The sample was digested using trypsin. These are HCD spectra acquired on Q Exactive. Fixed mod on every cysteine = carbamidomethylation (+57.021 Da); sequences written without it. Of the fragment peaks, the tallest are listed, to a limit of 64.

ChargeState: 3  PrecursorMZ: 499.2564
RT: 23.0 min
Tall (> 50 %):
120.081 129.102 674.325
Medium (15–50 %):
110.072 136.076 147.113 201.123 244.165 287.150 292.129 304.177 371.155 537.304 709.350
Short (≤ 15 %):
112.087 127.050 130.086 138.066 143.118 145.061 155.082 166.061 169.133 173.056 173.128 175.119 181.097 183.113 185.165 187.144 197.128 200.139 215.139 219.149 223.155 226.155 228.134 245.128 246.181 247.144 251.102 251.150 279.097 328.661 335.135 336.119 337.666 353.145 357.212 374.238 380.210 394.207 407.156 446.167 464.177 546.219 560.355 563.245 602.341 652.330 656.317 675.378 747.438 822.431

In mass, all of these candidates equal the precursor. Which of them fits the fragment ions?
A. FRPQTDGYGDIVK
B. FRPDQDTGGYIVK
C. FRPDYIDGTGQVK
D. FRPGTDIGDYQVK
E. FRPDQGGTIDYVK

The answer is D. Match counts for b and y ions: 3 for A, 3 for B, 4 for C, 11 for D and 3 for E.

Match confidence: confident, 99%
Peaks accounted for: {"imm R-NH3": 112.09, "imm F": 120.08, "y1-H2O": 129.10, "y1-NH3": 130.09, "imm Y": 136.08, "GD-CO internal": 145.06, "y1": 147.11, "PG internal": 155.08, "GD internal": 173.06, "QV-CO internal": 200.14, "QV internal": 228.13, "y2": 246.18, "DY-CO internal": 251.10, "DY internal": 279.10, "b2-NH3": 287.15, "YQ internal": 292.13, "b2": 304.18, "b6-H2O(2+)": 328.66, "GDY internal": 336.12, "b6(2+)": 337.67, "y3-NH3": 357.21, "PGTD internal": 371.16, "y3": 374.24, "b7(2+)": 394.21, "DYQ internal": 407.16, "GDYQ internal": 464.18, "y4": 537.30, "y5": 652.33, "b6-H2O": 656.32, "b6": 674.33, "y6": 709.35, "y7": 822.43}